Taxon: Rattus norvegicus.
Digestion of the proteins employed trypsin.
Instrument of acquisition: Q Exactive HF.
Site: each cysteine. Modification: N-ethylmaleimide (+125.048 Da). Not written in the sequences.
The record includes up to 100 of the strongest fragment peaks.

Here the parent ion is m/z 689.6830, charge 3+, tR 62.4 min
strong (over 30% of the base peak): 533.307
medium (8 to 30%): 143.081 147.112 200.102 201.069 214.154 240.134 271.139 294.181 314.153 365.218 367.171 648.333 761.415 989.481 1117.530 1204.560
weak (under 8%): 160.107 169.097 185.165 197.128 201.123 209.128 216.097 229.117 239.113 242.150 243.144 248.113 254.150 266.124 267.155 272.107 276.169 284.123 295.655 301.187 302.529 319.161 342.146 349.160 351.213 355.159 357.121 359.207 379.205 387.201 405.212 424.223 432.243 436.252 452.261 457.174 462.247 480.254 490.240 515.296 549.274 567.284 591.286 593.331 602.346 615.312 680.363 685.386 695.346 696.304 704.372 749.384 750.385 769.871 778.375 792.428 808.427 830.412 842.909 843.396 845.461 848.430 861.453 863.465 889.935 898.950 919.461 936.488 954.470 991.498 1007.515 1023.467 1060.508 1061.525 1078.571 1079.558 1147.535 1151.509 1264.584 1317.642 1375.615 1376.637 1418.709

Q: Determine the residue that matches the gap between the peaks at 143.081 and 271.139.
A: The gap comes to 128.058. The residue that fits is glutamine (Q), residue mass 128.059.

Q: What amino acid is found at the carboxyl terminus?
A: That is lysine (K).

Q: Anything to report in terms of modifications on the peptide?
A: Nope.

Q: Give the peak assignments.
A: 143.081: b2, 147.112: y1, 169.097: internal PA, 200.102: internal AQ, 201.123: internal LS, 214.154: internal QI-CO, 216.097: internal SGA, 229.117: internal LD, 239.113: internal HT, 240.134: internal PAA, 242.150: internal QI, 243.144: a3, 266.124: internal GAH, 267.155: y5++, 271.139: b3, 276.169: y2-H2O, 284.123: internal DPA, 294.181: y2, 314.153: internal CL-CO, 342.146: internal CL, 355.159: internal DPAA, 357.121: internal GAC, 365.218: y3, 367.171: internal GAHT, 379.205: internal IGAH, 387.201: internal PAAF, 424.223: b5-NH3, 432.243: b9++, 436.252: y4, 457.174: internal CLD, 533.307: y5, 648.333: y6, 750.385: b8, 761.415: y7, 769.871: y14-NH3++, 778.375: y14++, 842.909: b17-H2O++, 843.396: b17-NH3++, 845.461: b9-H2O, 863.465: b9, 889.935: y17-H2O++, 898.950: y17++, 954.470: y18-NH3++, 989.481: y8, 1007.515: b11, 1060.508: y9, 1061.525: b12-NH3, 1078.571: b12, 1117.530: y10, 1204.560: y11, 1317.642: y12, 1418.709: y13

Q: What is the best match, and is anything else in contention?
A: AAQIGAHTLSGACLDPAAFK (99%)

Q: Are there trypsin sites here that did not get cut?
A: Missed sites: 0.

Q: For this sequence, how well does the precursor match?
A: Theoretical m/z 689.6824; mass error +0.8 ppm.

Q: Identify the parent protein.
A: Electron transfer flavoprotein-ubiquinone oxidoreductase, mitochondrial (Etfdh, Q6UPE1), residues 105 to 124.

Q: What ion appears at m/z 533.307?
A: m/z 533.307 = y5; the last 5 residues (PAAFK), charge 1+.